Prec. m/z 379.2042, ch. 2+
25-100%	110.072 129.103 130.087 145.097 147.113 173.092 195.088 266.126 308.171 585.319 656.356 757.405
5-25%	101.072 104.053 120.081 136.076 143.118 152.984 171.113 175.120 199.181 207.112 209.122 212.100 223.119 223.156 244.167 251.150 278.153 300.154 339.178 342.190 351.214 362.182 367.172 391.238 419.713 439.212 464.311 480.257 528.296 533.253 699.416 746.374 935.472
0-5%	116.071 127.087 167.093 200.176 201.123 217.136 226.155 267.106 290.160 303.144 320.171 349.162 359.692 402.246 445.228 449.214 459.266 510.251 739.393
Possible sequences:
1) TAGHIMK [high, 99%]
Molecular formula: C32H56N10O9S
Error: -1.8 ppm
Bonds covered: 6 of 6
Protein: Glycine betaine transport ATP-binding protein OpuAA (opuAA, P46920)
Protein's organism: Bacillus subtilis
Observed mass: 756.394 Da
Order taken from the database: none
Fragment annotation:
* 104.05 = immonium M
* 110.07 = immonium H
* 129.10 = y1-H2O
* 130.09 = y1-NH3
* 145.10 = a2
* 147.11 = y1
* 167.09 = int(GH-CO)
* 173.09 = b2
* 195.09 = int(GH)
* 212.10 = b3-H2O
* 223.16 = int(HI-CO)
* 251.15 = int(HI)
* 266.13 = int(AGH)
* 278.15 = y2
* 308.17 = int(GHI)
* 320.17 = y6-NH3^2
* 339.18 = a4
* 349.16 = b4-H2O
* 367.17 = b4
* 391.24 = y3
* 439.21 = int(GHIM)
* 480.26 = b5
* 528.30 = y4
* 585.32 = y5
* 656.36 = y6
* 757.41 = precursor

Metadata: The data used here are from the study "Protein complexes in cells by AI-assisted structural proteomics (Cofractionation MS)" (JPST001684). Biological source: Bacillus subtilis subsp. subtilis str. 168. Experimental condition: strain: 168. Enzyme: trypsin. Instrument of acquisition: Q Exactive.